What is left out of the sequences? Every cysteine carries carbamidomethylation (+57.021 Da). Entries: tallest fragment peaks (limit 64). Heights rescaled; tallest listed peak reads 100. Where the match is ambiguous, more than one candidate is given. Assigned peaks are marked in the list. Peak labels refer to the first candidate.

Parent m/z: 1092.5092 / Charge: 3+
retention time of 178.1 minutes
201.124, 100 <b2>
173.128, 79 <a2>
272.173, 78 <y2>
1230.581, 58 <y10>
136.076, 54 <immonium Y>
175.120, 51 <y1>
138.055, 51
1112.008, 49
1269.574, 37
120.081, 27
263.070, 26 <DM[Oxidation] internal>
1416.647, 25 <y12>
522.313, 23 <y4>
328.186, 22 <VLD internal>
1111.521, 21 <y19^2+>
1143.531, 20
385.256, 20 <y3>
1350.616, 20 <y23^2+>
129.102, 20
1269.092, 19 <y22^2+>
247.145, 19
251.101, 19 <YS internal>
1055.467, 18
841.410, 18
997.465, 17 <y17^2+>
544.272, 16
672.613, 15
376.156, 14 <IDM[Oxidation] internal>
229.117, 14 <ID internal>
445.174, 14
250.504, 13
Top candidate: SLIDM[Oxidation]YSEVLDVLSDYDASYNTQDHLPR
Confidence in the match: 0.90
PTMs: oxidation on M5
Elemental formula: C142H215N35O52S
Calculated mass: 3274.4976 Da
Mass error: +2.5 ppm
Matched intensity: 68%
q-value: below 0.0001
Order not fixed by the main ion series: S1-L2, I3-M5, S7-V9, L10-D11, V12-Y16, D17-A18, S19-D24

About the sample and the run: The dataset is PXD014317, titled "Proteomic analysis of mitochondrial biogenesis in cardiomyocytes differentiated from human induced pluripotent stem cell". The study's record names Homo sapiens and Mus musculus. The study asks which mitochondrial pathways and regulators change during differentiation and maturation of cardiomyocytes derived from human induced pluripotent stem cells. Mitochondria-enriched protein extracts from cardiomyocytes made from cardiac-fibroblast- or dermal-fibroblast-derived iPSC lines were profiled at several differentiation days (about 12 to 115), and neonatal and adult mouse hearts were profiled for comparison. Isolated mitochondria lysed in 4% SDS Tris buffer; 15 µg protein run on SDS-PAGE, whole lane excised, in-gel trypsin digestion, C18 desalting; LC-MS/MS on Q Exactive. Conditions of this sample: material: iPSC-derived cardiomyocytes; time: day 39 of differentiation; extract: mitochondria-enriched protein extract. The sample was digested using trypsin. Recorded on Q Exactive.